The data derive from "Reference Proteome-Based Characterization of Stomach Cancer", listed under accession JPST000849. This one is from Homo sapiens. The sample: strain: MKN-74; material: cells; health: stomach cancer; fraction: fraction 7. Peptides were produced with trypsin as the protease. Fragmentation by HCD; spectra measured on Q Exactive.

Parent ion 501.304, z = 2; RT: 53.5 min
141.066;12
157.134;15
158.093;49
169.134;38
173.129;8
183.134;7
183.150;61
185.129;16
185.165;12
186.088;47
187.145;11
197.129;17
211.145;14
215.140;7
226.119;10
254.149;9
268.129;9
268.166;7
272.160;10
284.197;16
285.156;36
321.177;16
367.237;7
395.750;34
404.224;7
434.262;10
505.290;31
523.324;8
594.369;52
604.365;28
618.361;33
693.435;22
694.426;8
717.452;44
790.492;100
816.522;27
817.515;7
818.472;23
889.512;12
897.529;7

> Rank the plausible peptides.
NAVIVALSSK (prob. 0.99)

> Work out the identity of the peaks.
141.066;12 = ?
157.134;15 = ?
158.093;49 = a2
169.134;38 = ?
173.129;8 = ?
183.134;7 = ?
183.150;61 = ?
185.129;16 = ?
185.165;12 = ?
186.088;47 = b2
187.145;11 = ?
197.129;17 = ?
211.145;14 = ?
215.140;7 = ?
226.119;10 = ?
254.149;9 = ALS-H2O internal
268.129;9 = b3-NH3
268.166;7 = ?
272.160;10 = ALS internal
284.197;16 = AVI internal
285.156;36 = b3
321.177;16 = y3
367.237;7 = ?
395.750;34 = ?
404.224;7 = ?
434.262;10 = y4
505.290;31 = ?
523.324;8 = ?
594.369;52 = ?
604.365;28 = y6
618.361;33 = ?
693.435;22 = ?
694.426;8 = ?
717.452;44 = y7
790.492;100 = ?
816.522;27 = y8
817.515;7 = ?
818.472;23 = ?
889.512;12 = ?
897.529;7 = ?

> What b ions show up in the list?
b2 and b3.

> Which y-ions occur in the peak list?
y3, y4, y6, y7 and y8.